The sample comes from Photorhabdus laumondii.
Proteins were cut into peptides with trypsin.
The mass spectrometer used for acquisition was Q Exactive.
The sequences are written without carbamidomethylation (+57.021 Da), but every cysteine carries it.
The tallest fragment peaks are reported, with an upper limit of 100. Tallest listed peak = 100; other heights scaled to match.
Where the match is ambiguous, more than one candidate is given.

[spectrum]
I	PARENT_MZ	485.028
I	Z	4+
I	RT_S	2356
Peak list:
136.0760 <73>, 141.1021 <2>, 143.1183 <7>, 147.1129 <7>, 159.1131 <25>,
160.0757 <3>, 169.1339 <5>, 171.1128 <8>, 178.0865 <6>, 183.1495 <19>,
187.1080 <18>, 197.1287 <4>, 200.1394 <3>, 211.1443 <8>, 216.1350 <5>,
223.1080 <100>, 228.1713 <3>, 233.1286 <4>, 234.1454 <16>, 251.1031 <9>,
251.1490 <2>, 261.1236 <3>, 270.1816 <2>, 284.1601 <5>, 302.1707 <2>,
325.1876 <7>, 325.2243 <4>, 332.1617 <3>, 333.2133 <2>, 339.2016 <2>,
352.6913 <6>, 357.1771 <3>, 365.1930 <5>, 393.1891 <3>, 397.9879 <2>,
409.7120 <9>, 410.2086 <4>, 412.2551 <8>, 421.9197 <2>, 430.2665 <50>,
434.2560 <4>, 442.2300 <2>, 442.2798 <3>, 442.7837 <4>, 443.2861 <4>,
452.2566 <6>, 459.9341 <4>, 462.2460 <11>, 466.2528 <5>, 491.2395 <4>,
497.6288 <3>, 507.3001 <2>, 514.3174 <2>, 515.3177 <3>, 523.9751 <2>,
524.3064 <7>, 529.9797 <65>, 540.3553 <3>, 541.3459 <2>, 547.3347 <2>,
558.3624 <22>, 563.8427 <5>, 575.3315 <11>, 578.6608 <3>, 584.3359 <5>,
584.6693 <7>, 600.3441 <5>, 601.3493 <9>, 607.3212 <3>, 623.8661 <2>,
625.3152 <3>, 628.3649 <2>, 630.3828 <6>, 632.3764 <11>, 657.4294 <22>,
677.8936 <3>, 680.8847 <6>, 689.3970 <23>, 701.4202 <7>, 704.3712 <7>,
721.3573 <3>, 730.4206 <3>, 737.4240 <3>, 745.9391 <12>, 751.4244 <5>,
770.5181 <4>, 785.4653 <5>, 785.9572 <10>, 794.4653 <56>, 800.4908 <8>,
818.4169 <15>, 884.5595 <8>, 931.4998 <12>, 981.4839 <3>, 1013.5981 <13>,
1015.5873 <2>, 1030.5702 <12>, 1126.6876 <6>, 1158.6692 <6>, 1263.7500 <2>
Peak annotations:
136.0760  imm Y
147.1129  y1
159.1131  a2
169.1339  int. PV-28
183.1495  int. PI-28
187.1080  b2
197.1287  int. PV
211.1443  int. PI
216.1350  y2-18
223.1080  int. SY-28
228.1713  int. VK
233.1286  int. YP-28
234.1454  y2
251.1031  int. SY
251.1490  int. HI
261.1236  int. YP
284.1601  int. PVS
325.1876  int. PIN
325.2243  int. VKP
332.1617  b3-18
333.2133  y3
357.1771  int. IEN
365.1930  int. INH
412.2551  y4-18
421.9197  y11(3+)
430.2665  y4
442.7837  y8(2+)
459.9341  y12(3+)
462.2460  int. PINH
497.6288  y13(3+)
507.3001  y9(2+)
529.9797  y14(3+)
540.3553  y5-18
558.3624  y5
563.8427  y10(2+)
575.3315  int. PINHI
584.3359  y15(3+)
584.6693  y15(3+)+i
623.8661  y11-17(2+)
632.3764  y11(2+)
657.4294  y6
680.8847  y12-17(2+)
689.3970  y12(2+)
704.3712  int. PINHIE
737.4240  y13-17(2+)
745.9391  y13(2+)
770.5181  y7
785.4653  y14-18(2+)
785.9572  y14-17(2+)
794.4653  y14(2+)
884.5595  y8
1013.5981  y9
1126.6876  y10
1263.7500  y11
Putative peptide: VSYPINHIENIVKPVSK (0.99)
Elemental formula: C89H145N23O25; Monoisotopic mass: 1936.0782 Da; Intensity explained: 77%; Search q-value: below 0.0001; Protein match: Phosphoenolpyruvate carboxykinase (ATP) (pckA, Q7NA45); Precursor neutral mass: 1936.083 Da